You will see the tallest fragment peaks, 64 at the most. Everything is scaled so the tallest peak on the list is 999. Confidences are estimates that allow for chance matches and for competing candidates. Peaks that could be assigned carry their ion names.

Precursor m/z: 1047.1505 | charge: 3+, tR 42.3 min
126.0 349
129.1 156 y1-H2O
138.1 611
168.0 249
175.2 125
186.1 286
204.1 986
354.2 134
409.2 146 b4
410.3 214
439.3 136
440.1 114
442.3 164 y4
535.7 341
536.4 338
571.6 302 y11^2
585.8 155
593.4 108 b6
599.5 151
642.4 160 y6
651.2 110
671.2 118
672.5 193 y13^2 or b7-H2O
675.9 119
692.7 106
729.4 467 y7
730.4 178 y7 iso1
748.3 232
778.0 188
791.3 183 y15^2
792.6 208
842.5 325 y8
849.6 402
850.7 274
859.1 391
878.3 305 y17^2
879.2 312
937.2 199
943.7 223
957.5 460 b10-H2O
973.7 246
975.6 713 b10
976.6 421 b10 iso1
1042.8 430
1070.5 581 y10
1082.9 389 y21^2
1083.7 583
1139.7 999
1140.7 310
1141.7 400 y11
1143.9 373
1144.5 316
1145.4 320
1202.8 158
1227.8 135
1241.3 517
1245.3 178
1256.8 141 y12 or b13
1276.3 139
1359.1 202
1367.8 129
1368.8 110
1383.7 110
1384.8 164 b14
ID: SPHSPSPIATPPSQSSSC(triox)SDAPMLSTVHSAK
How sure: 0.85
Runners-up: none found
PTMs: trioxidation on C18
Formula: C129H207N37O50S2
Theoretical neutral mass: 3138.4234 Da
Explained intensity: 33%
Backbone bonds with an ion: 11 of 30
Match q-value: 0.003
Source protein: Bcl-2-associated transcription factor 1 (Bclaf1, Q8K019)
Position in protein: 224-254
Residues the ladder does not order: S1-S4, P5-S6, P7-T10, P11-Q14, S17-D20, P22-M23, T26-V27, H28-K31

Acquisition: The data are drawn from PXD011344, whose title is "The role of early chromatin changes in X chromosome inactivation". Source organism: Mus musculus. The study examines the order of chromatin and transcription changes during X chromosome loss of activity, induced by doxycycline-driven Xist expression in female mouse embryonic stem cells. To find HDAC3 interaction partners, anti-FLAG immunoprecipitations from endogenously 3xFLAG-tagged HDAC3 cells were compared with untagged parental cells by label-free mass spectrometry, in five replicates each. Sample details: strain: TX1072 female embryonic stem cell line or derived clone; material: embryonic stem cell nuclear extract; extract: anti-FLAG immunoprecipitation, on-bead digest. Proteolysis: trypsin. Instrument used: Orbitrap Fusion. Fragmentation used: HCD. Low-resolution MS/MS; allow 0.5 m/z on fragment masses.